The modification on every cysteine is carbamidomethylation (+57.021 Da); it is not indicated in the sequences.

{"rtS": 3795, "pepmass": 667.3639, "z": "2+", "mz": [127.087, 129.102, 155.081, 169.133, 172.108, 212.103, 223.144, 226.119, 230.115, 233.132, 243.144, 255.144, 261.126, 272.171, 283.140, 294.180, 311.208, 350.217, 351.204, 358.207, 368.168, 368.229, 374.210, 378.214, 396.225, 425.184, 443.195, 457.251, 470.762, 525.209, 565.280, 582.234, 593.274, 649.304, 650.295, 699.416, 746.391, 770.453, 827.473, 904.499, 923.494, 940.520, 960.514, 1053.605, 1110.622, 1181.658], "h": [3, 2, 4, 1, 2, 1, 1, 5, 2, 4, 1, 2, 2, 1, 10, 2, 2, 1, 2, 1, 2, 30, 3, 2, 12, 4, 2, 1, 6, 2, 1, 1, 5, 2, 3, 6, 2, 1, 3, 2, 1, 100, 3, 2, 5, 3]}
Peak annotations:
mz,ion
230.115,y2
358.207,y3
746.391,y7
960.514,y9
261.126,b2
374.210,b3
212.103,y2-18
457.251,b4-18
233.132,a2
Shortlist:
1) M[Oxidation]LITIMGTVKPN, favoured, 80%
Neutral mass: 1332.713 Da

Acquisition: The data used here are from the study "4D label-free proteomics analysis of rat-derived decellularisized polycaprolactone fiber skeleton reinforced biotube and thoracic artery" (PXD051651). The sample material stems from Rattus norvegicus. Sample conditions: material: decellularized polycaprolactone fiber reinforced biotube. Protein digestion was performed with trypsin. Fragmentation was carried out by HCD, with Orbitrap Fusion as the instrument.